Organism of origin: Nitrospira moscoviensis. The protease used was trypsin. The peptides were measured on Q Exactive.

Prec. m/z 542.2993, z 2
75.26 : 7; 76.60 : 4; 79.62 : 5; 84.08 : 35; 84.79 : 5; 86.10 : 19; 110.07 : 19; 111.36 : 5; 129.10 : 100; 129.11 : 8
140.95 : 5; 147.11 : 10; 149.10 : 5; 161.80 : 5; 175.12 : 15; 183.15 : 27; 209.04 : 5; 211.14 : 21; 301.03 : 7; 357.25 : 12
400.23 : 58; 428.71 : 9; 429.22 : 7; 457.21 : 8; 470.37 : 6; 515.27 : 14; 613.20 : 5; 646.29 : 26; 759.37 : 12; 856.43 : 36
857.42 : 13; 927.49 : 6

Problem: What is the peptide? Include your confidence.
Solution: KVPLMDPQR (prob. 0.99)

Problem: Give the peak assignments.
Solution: 84.08 [immonium K-NH3], 86.10 [immonium L/I], 175.12 [y1], 211.14 [b2-NH3], 400.23 [y3], 428.71 [y7^2], 457.21 [internal PLMD], 646.29 [y5], 856.43 [y7]

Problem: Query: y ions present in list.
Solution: y1, y3, y5 and y7.

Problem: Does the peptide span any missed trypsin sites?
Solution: Cleavage did not occur after K1; the total is 1.